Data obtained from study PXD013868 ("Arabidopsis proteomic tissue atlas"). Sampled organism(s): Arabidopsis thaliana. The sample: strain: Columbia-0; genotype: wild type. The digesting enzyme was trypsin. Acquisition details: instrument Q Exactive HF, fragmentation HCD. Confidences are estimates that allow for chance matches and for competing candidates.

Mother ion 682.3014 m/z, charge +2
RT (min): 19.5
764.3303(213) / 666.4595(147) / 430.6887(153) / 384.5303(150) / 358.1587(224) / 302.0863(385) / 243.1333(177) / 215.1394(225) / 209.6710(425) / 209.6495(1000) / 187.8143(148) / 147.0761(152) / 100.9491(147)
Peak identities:
ion	m/z
a2	215.14
b3	358.16
b2	243.13
y1	147.08
Candidate: LEDASENDSAGKQ
Confidence: 90%
PTMs: none
Formula: C53H86N16O26
Precursor error: -1.2 ppm
Share of listed intensity explained: 22%
Backbone bonds with an ion: 3 of 12
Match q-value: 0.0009
Residues the ladder does not order: L1-E2, A4-K12